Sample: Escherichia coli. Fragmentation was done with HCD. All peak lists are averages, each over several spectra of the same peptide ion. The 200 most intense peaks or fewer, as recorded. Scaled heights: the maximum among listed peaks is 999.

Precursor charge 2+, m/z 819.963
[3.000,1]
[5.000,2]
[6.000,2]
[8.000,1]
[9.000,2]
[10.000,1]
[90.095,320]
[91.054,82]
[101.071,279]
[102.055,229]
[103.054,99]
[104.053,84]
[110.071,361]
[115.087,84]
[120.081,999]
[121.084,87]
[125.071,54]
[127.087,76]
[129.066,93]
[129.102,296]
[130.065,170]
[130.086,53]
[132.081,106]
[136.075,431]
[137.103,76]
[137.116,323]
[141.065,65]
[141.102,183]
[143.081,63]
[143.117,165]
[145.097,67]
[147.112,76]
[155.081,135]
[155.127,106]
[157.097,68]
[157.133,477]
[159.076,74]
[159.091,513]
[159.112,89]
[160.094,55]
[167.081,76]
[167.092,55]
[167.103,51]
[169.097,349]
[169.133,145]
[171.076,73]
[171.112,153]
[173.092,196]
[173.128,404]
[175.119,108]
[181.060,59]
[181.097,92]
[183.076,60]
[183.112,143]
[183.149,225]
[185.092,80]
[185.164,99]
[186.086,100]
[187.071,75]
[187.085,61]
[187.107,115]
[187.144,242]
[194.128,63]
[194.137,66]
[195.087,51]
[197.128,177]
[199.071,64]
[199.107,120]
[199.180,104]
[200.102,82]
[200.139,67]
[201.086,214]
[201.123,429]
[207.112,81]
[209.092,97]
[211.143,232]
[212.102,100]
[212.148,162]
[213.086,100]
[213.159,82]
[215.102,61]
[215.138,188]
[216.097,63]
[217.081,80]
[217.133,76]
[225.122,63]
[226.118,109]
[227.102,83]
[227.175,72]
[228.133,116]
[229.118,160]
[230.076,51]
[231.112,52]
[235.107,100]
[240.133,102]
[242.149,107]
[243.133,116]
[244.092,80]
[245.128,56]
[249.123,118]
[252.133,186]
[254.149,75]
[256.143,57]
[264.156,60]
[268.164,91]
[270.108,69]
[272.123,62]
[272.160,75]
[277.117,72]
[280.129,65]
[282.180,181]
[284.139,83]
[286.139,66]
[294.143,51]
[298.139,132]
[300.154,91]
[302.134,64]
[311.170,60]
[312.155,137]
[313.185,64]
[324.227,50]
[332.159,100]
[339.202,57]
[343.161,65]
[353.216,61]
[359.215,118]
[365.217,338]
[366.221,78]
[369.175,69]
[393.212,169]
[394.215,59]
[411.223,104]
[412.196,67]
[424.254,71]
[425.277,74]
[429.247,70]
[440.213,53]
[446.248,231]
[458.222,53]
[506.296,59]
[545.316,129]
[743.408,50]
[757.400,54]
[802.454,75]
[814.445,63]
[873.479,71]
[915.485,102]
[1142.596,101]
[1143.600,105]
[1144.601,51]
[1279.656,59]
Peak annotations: 102.055 a1 | 120.081 immonium F | 121.084 immonium F+i | 137.116 y1-18 | 155.127 y1 | 194.137 y2-18 | 199.107 a2 | 209.092 b2-18 | 227.102 b2 | 280.129 b3-18 | 298.139 b3 | 359.215 y3 | 393.212 b4-18 | 394.215 b4-18+i | 411.223 b4 | 446.248 y4 | 506.296 b5-18 | 545.316 y5 | 802.454 y8
Suggested sequence: EPAILAEISGIVSFGK[+8.0142] 0.99
Monoisotopic mass: 1637.9120 Da; Intensity explained: 18%; Source protein: DNA-directed RNA polymerase subunit beta' (rpoC, P0A8T7); Species: Escherichia coli; Order taken from the database: E1-P2, L5-I8, S9-I11, F14-G15